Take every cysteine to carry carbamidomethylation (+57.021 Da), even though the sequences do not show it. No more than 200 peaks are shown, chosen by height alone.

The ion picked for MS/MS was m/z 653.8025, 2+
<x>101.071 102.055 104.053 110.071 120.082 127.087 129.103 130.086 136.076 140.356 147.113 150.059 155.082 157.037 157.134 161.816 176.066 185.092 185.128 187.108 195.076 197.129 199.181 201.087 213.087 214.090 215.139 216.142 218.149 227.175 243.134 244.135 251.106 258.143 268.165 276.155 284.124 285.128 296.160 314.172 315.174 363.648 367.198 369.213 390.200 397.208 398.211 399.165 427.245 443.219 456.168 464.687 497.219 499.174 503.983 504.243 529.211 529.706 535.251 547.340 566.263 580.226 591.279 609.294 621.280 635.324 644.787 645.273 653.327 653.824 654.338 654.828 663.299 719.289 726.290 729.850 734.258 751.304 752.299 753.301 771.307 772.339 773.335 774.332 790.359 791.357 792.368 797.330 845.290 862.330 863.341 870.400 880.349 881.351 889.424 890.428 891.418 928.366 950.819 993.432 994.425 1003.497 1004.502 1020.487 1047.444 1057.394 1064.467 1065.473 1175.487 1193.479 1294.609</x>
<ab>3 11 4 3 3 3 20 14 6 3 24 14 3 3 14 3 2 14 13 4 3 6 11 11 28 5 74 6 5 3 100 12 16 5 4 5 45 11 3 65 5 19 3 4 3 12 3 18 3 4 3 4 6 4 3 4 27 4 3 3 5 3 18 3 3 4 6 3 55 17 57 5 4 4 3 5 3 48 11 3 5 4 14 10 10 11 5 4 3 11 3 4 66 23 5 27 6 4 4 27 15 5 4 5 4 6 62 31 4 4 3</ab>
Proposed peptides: {"LEALECSNNEK": "near certain"}
Calculated monoisotopic mass: 1305.5871 Da
Precursor mass error: +2.6 ppm
Backbone bonds with an ion: 9 of 10
Species: Homo sapiens
Assignments: b2 (243.134), a2 (215.139), y7 (880.349), b3 (314.172), y9 (1064.467), y6 (751.304), y9 isotope (1065.473), y8 (993.432), y1 (147.113), y7 isotope (881.351), y1-H2O (129.103), y5 (591.279), int AL-CO (157.134), y1-NH3 (130.086), int AL (185.128), b2 isotope (244.135), y7-H2O (862.330), int EA (201.087), Imm-E (102.055), a2 isotope (216.142), y8++ (497.219), y2-H2O (258.143), y2 (276.155), b3 isotope (315.174), y4 (504.243), y9-NH3 (1047.444), y3 (390.200), b3-H2O (296.160), y7-H2O isotope (863.341)

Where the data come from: Organism: Homo sapiens. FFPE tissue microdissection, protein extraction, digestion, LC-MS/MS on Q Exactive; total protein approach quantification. The sample: material: colorectal tissue, microdissected cells (FFPE); clinical group: adenoma. enzyme=trypsin. Fragmentation = HCD.